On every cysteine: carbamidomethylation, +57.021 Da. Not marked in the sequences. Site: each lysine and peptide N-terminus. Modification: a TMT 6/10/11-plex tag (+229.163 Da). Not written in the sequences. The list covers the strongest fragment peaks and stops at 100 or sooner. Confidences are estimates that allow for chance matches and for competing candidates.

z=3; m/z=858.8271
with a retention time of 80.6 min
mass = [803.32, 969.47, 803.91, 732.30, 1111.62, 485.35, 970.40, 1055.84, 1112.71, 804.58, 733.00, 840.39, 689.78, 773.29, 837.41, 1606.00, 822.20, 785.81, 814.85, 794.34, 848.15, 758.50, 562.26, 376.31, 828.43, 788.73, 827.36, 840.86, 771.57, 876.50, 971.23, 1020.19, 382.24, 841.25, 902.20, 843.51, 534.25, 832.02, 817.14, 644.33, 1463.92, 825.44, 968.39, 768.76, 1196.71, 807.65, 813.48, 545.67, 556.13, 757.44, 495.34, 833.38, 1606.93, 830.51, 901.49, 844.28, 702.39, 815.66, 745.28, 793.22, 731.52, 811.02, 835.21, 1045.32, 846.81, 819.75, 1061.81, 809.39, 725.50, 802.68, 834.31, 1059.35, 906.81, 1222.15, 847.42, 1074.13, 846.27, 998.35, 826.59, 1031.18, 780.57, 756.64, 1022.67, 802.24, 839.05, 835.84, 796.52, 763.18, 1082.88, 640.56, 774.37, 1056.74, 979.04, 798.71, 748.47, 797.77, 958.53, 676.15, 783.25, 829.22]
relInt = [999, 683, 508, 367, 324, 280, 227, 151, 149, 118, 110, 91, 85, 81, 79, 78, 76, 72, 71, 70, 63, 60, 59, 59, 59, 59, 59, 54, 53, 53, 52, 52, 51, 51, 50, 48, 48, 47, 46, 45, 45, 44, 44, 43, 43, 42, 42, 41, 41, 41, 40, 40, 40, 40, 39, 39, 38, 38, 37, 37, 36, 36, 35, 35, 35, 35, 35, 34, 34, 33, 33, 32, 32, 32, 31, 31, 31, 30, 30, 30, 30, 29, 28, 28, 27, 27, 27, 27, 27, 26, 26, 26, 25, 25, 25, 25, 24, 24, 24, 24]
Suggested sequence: MALVEPQIPGINIPPNVADK [high, 99%]
Molecular formula: C111[13C]8H198N26[15N]2O32S | Mass error: -2.4 ppm | Cleavages seen: 6 of 19 | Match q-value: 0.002 | Species: Mus musculus | Neutral mass: 2573.459 Da | Order taken from the database: M1-E5, P6-I8, P9-I11, N12-I13, P14-V17, A18-D19
Assignments: 376.31 y1, 562.26 y3, 969.47 y7, 485.35 y7²⁺, 1196.71 y9, 1463.92 y12, 732.30 y12²⁺, 901.49 y15²⁺, 773.29 b5, 1111.62 b8, 689.78 b11²⁺, 1606.00 b13, 803.32 b13²⁺, 757.44 y5-H2O, 774.37 b5 isotope, 970.40 y7 isotope, 1112.71 b8 isotope, 1606.93 b13 isotope

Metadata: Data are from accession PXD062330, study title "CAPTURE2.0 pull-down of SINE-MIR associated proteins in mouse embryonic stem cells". The sample comes from Mus musculus. Conditions of this sample: strain: embryonic stem cells; material: cells; extract: CAPTURE2.0 biotin pull-down (biotinylated dCas9 with MIR-targeting sgRNAs). The peptides come from proteins digested with trypsin. For these measurements the instrument was Orbitrap Eclipse and fragmentation was done by CID. MS2 resolution: low (0.5 m/z tolerance).